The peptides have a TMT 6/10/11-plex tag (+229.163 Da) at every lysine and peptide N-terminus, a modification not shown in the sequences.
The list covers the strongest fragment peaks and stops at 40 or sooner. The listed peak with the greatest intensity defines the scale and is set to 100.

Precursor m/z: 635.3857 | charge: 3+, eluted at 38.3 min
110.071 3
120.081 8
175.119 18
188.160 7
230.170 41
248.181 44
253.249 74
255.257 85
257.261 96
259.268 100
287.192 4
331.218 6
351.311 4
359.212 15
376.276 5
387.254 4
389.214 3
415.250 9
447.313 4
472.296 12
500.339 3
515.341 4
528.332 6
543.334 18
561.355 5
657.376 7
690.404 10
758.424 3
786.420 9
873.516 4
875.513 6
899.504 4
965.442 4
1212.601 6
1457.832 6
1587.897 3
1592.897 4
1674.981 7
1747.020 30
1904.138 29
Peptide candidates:
1) GQIEELSKNAK: 0.90
PTMs: only the fixed ones
Mass error: +0.3 ppm
Backbone bonds with an ion: 9 of 10
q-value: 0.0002
Neutral mass: 1903.135 Da
Order taken from the database: S7-K8
Peak labels: 376.276 y1+ +K | 447.313 y2+ +A | 561.355 y3+ +N | 287.192 b1+ +G | 415.250 b2+ +Q | 528.332 b3+ +I | 657.376 b4+ +E | 786.420 b5+ +E | 899.504 b6+ +L | 1457.832 b9+ +SKN | 387.254 a2+ | 500.339 a3+ | 758.424 a5+ | 1904.138 precursor+ | 230.170 tag ion

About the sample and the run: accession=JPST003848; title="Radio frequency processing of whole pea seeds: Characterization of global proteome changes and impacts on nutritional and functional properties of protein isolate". The sample was obtained from Lathyrus oleraceus subsp. oleraceus. The sample: material: seed protein isolate. Proteolytic enzyme: trypsin. Mass spectrometer: Q Exactive.